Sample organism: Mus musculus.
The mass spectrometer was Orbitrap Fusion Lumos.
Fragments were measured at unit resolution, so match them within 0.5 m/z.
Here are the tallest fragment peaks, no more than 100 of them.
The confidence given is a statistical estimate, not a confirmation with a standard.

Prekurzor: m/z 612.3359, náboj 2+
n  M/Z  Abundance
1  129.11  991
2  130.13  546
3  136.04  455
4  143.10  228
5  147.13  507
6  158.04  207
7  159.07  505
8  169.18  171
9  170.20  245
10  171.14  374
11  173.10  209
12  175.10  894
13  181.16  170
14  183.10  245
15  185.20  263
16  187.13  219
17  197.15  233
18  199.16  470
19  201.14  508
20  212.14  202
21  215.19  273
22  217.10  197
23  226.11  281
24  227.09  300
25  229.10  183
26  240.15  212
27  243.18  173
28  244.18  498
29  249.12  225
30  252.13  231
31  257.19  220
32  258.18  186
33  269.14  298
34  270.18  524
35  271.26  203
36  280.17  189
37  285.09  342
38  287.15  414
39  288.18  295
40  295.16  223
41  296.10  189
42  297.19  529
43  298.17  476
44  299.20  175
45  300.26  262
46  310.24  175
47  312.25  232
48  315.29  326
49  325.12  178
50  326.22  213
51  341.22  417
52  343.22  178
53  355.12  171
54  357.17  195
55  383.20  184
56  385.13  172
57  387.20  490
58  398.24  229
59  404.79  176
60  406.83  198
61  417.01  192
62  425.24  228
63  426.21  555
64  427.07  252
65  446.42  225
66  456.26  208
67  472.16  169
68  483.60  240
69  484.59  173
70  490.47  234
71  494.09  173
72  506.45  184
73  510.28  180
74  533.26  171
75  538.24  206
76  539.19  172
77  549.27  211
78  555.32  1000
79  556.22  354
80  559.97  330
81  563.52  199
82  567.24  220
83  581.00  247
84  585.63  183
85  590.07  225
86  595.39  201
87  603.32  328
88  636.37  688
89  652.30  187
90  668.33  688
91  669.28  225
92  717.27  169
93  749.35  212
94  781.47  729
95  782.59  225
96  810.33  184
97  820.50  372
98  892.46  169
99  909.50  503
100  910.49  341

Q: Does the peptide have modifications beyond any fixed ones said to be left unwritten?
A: Yes; phosphorylation on S8.

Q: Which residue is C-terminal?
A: That is lysine (K).

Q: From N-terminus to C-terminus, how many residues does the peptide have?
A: It contains 10 residues.

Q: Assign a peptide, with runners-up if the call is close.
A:
#1 EAIKILES[+79.9663]LK (0.85)

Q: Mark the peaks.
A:
ion	m/z
y_1-H2O	129.11
y_1	147.13
a_2	173.10
b_2-H2O	183.10
b_2	201.14
y_2-NH3	243.18
b_4-NH3	425.24
y_4-H2O or b_5-NH3	538.24
b_5	555.32
prec-H3PO4++	563.52
prec-H2O++	603.32
y_5-NH3	652.30
b_6	668.33
y_5	669.28
y_7-H2O	892.46
y_7	910.49